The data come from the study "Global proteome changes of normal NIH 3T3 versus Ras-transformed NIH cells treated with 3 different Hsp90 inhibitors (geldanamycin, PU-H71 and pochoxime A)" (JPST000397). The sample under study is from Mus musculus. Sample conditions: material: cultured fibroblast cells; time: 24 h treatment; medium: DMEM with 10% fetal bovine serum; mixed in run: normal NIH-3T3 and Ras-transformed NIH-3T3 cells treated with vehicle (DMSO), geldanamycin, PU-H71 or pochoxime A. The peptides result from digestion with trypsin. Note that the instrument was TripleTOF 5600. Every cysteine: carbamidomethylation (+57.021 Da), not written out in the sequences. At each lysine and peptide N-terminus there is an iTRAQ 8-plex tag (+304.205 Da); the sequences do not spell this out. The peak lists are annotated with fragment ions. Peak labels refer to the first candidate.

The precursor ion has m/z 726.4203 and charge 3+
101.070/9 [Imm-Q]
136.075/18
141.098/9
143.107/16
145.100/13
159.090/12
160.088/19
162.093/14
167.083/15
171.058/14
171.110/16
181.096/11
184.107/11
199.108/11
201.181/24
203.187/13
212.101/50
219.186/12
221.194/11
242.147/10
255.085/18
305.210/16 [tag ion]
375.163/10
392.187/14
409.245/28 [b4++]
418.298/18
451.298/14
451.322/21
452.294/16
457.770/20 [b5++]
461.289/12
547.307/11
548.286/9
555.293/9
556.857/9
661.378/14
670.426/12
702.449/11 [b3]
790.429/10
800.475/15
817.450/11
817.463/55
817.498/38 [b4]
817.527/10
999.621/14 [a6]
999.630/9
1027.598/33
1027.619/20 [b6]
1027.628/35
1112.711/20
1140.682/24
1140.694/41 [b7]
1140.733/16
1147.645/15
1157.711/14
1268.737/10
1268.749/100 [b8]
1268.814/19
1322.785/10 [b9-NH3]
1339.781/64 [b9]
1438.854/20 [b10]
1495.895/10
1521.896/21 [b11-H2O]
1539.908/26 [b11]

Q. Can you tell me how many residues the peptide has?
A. Residues: 17.

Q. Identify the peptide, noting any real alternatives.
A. RIQDPLLQAVTPNPTLP, 0.99

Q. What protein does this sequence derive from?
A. tRNA (guanine-N(7)-)-methyltransferase (Mettl1, Q9Z120), residues 252 to 268.

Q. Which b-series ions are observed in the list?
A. b3, b4, b5, b6, b7, b8, b9, b10 and b11.

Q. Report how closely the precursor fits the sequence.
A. -6.1 ppm, based on a calculated m/z of 726.4247.